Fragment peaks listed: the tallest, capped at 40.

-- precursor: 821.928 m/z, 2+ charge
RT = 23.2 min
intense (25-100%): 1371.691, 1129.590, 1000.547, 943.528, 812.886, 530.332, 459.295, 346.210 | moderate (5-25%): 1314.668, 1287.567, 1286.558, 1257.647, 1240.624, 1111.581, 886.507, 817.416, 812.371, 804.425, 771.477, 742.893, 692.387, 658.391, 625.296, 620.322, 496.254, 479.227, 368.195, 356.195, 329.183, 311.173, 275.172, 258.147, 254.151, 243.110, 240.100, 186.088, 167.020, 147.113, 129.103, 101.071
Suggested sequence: GTLGGQEGGDLQAIAQK
Probability: 0.99
Modifications: none; Calculated monoisotopic mass: 1641.8322 Da; Intensity explained: 85%; Bonds covered: 15 of 16; Protein: Methyl-accepting chemotaxis protein (DVU_1962, Q72AN0); Position in protein: 91-107; Organism: Nitratidesulfovibrio vulgaris; Observed mass: 1641.841 Da
Ion assignments:
y10: 1000.547
y3: 346.210
y11: 1129.590
y5: 530.332
y14: 1371.691
y4: 459.295
y9: 943.528
b3-H2O: 254.151
y1-H2O: 129.103
y13: 1314.668
y1: 147.113
y7: 771.477
y6: 658.391
y2: 275.172
b6-H2O: 496.254
y11-H2O: 1111.581
immonium Q: 101.071
y2-NH3: 258.147
b4: 329.183
int. GGQ: 243.110
b7-H2O: 625.296
y8: 886.507
b4-H2O: 311.173
int. LGGQ: 356.195
y12: 1257.647
y15^2+: 742.893
y12-H2O^2+: 620.322
y12-NH3: 1240.624
b5-H2O: 368.195
int. GQ: 186.088

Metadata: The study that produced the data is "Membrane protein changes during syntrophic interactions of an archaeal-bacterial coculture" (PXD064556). The study covers Nitratidesulfovibrio vulgaris str. Hildenborough and Methanococcus maripaludis S2. Sample conditions: material: whole cells; medium: CCMA medium, anaerobic, 37 °C; time: stationary phase. The enzyme used for digestion was trypsin. Instrument = Orbitrap Exploris 480; fragmentation = HCD.